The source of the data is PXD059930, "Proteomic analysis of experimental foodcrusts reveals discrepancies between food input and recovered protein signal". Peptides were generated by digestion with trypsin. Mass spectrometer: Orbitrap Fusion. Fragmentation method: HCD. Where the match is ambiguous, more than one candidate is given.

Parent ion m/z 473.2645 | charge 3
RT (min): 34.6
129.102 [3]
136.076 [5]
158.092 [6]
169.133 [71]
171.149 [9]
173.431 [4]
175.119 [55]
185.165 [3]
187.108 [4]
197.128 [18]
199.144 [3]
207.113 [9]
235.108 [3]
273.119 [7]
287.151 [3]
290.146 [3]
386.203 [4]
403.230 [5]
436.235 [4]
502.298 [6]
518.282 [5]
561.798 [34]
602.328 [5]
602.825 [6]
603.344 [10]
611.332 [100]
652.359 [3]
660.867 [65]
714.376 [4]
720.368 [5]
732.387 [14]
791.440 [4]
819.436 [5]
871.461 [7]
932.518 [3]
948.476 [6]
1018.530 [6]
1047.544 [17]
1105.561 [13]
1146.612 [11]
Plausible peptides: {"PVVSFRETVLDR": "near certain, 99%"}
Mods: none
Precursor error: -0.6 ppm
Backbone bonds with an ion: 10 of 11
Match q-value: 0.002
Protein: Elongation factor 2 (O23755)
Residues: 560-571
Protein's organism: Beta vulgaris
Order taken from the database: F5-R6
Annotation: y1 (175.12), y2 (290.15), y3 (403.23), y4 (502.30), y5 (603.34), y6 (732.39), y8++ (518.28), y9++ (561.80), y10++ (611.33), y11++ (660.87), b2 (197.13), y1-NH3 (158.09), y2-NH3 (273.12), y3-NH3 (386.20), y6-H2O (714.38), y7-NH3 (871.46), y7-NH3++ (436.24), y8-NH3 (1018.53), y9-NH3 (1105.56), y10-H2O++ (602.33), y10-NH3++ (602.83), y11-NH3++ (652.36), a2 (169.13), internal-VV-CO (171.15), internal-VS (187.11), internal-VV (199.14), internal-SF-CO (207.11), internal-SF (235.11)